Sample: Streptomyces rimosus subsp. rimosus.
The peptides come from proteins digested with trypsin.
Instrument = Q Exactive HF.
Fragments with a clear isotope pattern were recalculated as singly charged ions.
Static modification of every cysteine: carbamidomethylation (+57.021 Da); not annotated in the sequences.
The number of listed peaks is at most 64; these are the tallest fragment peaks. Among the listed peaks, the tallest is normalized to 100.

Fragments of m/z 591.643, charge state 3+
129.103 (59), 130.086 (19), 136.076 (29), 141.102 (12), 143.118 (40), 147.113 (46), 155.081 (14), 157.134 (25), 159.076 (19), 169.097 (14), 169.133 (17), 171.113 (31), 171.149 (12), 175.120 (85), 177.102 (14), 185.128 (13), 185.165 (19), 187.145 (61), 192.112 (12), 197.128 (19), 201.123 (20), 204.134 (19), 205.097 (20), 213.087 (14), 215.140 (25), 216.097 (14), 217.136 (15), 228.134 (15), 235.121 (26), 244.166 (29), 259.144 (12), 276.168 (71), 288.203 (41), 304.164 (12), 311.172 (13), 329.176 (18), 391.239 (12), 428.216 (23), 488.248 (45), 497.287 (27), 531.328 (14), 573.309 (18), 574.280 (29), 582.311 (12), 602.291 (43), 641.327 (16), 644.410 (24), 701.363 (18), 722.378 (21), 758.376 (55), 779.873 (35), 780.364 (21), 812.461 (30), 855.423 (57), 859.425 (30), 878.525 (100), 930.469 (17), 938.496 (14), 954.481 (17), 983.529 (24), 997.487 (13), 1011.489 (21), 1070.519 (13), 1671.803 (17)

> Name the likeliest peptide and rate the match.
- TLSQQTLAATGVNPDTR [0.99]

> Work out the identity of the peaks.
{"y1": 175.120, "a2": 187.145, "b2-H2O": 197.128, "b2": 215.140, "y2-NH3": 259.144, "y2": 276.168, "VNP internal": 311.172, "y4": 488.248, "y5": 602.291, "b6-H2O": 641.327, "y6": 701.363, "y7": 758.376, "y8": 859.425, "y9": 930.469}

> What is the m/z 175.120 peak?
m/z 175.120: y1, the last residue (R), charge 1+.

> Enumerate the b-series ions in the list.
b2.

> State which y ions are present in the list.
y1, y2, y4, y5, y6, y7, y8 and y9.

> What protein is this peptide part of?
Small ribosomal subunit protein uS13 (rpsM1, A0ABY3Z4L3), residues 28 to 44.